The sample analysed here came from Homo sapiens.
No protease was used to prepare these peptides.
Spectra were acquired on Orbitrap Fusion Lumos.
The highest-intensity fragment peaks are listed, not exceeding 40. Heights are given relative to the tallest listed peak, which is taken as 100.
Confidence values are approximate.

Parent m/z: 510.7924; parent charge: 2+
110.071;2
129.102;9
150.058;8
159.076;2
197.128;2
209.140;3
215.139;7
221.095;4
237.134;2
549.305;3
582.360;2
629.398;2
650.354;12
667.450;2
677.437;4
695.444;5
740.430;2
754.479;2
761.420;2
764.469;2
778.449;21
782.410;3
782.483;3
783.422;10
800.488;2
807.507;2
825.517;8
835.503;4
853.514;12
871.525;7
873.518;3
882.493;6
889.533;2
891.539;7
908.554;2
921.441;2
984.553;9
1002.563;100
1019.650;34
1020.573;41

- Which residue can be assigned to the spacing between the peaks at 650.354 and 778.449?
  For a gap of 128.095, the match is lysine (K), with residue mass 128.095.

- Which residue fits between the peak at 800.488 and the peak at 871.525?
  The spacing comes out at 71.037. That corresponds to alanine (A), residue mass 71.037.

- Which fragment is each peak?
  150.058 = y1 +M, 221.095 = y2 +A, 549.305 = y5 +KIS, 650.354 = y6 +T, 778.449 = y7 +K, 891.539 = y8 +L, 800.488 = b7, 871.525 = b8 +A, 761.420 = y7-NH3, 873.518 = y8-H2O, 582.360 = b5-H2O, 695.444 = b6-H2O, 782.483 = b7-H2O, 853.514 = b8-H2O, 215.139 = a2, 1020.573 = prec

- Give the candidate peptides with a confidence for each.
  ELKTKISAM, secure

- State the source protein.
  Structural maintenance of chromosomes protein 3 (SMC3, Q9UQE7), residues 276 to 284.

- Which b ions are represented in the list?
  b7 and b8.

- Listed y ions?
  y1, y2, y5, y6, y7 and y8.